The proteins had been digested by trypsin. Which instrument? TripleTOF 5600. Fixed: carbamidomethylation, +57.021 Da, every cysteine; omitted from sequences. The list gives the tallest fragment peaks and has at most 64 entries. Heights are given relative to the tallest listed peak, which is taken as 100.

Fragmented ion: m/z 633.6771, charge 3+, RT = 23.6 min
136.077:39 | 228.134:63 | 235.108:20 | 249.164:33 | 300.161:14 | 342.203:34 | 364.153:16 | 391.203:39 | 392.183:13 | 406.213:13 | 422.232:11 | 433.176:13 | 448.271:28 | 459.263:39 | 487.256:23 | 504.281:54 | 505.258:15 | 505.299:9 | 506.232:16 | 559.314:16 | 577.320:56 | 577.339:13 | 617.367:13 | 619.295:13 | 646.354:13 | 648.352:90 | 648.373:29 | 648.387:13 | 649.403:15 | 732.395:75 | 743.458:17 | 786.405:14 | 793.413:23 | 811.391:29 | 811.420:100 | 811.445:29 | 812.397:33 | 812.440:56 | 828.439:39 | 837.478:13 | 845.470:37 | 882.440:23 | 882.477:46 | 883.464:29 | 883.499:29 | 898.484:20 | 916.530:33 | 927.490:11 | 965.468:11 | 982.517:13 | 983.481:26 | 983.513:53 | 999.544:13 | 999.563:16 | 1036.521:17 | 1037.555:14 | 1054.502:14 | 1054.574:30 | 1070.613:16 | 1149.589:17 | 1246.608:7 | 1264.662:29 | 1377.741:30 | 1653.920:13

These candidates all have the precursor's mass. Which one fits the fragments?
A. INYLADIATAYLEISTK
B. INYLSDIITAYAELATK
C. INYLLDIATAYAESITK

Result: C, INYLLDIATAYAESITK.

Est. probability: 0.99
Labelled peaks:
y4 448.271
y5 577.320
y6 648.352
y7 811.420
y7++ 406.213
y8 882.440
y9 983.513
b2 228.134
b3 391.203
b4 504.281
b5 617.367
b6 732.395
b7 845.470
b8 916.530
y5-H2O 559.314
y7-H2O 793.413
y10-H2O 1036.521
y12-H2O 1264.662
y13-H2O 1377.741
b4-NH3 487.256
b7-NH3 828.439
b9-H2O 999.544
int. AY 235.108
int. LLD 342.203
int. YAE 364.153
Y immonium 136.077